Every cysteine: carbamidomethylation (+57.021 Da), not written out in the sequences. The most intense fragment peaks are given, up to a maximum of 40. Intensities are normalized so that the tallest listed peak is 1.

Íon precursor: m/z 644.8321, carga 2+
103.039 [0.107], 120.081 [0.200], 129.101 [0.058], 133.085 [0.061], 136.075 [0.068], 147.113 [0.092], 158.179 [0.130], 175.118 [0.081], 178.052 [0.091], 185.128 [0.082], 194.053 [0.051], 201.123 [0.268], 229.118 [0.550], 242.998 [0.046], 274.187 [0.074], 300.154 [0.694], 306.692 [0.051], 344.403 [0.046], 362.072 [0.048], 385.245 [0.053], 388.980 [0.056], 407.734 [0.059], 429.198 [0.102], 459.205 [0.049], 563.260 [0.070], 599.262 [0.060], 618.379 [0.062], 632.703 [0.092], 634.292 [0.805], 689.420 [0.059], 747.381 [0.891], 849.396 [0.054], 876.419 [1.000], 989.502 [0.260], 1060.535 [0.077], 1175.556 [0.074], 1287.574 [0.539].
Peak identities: y1 at 175.118, int. AL at 185.128, a2 at 201.123, b2 at 229.118, y2 at 274.187, b3 at 300.154, int. DALE at 429.198, y4 at 563.260, y5 at 634.292, y6 at 747.381, y7 at 876.419, y8 at 989.502, y9 at 1060.535, y10 at 1175.556
Candidates:
1) LDALEIACEVR [very high]
PTMs: only the fixed ones
Elemental formula: C54H93N15O19S
Bond coverage: 9 of 10
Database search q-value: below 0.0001
Protein match: Coiled-coil and C2 domain-containing protein 1A (CC2D1A, Q6P1N0)

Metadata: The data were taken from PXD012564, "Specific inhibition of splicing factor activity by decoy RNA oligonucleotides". Sample: Homo sapiens. Recorded for this sample: strain: HEK293; material: nuclear extract; extract: biotinylated RNA oligonucleotide pull-down. Digested with trypsin. Instrument for these spectra: Q Exactive. Charge deconvolution was applied to those fragments whose charge was readable.